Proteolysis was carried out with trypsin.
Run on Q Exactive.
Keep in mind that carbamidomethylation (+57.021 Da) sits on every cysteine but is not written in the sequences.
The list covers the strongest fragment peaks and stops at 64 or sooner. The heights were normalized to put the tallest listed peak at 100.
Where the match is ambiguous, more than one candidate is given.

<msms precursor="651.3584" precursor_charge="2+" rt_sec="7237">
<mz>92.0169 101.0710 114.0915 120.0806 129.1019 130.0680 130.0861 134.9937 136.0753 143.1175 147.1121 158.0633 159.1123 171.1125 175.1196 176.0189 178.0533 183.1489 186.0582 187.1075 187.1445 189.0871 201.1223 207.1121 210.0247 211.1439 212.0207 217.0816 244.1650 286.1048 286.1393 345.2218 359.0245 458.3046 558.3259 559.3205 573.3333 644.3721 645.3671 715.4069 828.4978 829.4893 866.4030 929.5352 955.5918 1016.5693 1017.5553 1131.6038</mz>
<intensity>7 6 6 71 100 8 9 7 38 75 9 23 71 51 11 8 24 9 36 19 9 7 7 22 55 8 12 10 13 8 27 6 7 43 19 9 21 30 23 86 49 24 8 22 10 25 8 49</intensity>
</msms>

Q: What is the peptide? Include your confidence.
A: {"AVDSTLAADLGLR": 0.99}

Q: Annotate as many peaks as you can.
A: 143.1175 a2, 171.1125 b2, 175.1196 y1, 189.0871 internal ST, 286.1393 b3, 345.2218 y3, 458.3046 y4, 573.3333 y5, 644.3721 y6, 715.4069 y7, 828.4978 y8, 929.5352 y9, 1016.5693 y10, 1131.6038 y11

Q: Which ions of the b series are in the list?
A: b2 and b3.

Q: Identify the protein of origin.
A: C-terminal binding protein AN (AN, O23702), residues 95 to 107 (not unique: other genes encoding it, 2).